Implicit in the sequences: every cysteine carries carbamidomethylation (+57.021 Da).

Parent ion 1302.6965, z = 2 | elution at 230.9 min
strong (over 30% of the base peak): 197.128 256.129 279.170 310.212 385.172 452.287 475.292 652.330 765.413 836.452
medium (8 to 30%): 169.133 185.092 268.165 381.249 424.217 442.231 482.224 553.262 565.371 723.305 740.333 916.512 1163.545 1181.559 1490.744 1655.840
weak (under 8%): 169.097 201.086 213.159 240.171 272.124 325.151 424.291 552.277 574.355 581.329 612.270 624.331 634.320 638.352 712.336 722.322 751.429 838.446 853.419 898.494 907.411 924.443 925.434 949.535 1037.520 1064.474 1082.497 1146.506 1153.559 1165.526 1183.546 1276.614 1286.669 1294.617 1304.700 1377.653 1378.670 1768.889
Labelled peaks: [(279.17, "y2"), (475.29, "y4"), (574.36, "y5"), (916.51, "y9"), (1655.84, "y19"), (185.09, "b2"), (256.13, "b3"), (385.17, "b4"), (482.22, "b5"), (553.26, "b6"), (652.33, "b7"), (765.41, "b8"), (836.45, "b9"), (949.54, "b10"), (634.32, "b7-H2O"), (1286.67, "b14-H2O"), (624.33, "a7"), (169.10, "internal-PA"), (169.13, "internal-VP-CO"), (197.13, "internal-VP"), (201.09, "internal-AE"), (213.16, "internal-VL"), (268.17, "internal-PAV"), (272.12, "internal-AAE"), (310.21, "internal-PVL"), (381.25, "internal-PAVL"), (442.23, "internal-PSGTV"), (452.29, "internal-PAVLA"), (565.37, "internal-PAVLAL")]
Suggested sequence: [Acetyl]-AAAEPAVLALPNSGAGGAGAPSGTVPVLF
Confidence in the match: 0.90
Mods: acetylation on the N-terminus
Chemical formula: C117H186N30O37
Calculated monoisotopic mass: 2603.3595 Da
Precursor mass error: +7.3 ppm
Share of listed intensity explained: 77%
Bonds covered: 13 of 28
Protein: Isochorismatase domain-containing protein 1 (ISOC1, Q96CN7)
Location: 2-30

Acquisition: Derived from Homo sapiens. Conditions of this sample: material: formalin-fixed paraffin-embedded tumor tissue; clinical group: diffuse large B-cell lymphoma; mixed: patient tumor and super-SILAC cell line standard; extract: tryptic peptides, strong anion exchange fractionation. Frag. method: HCD.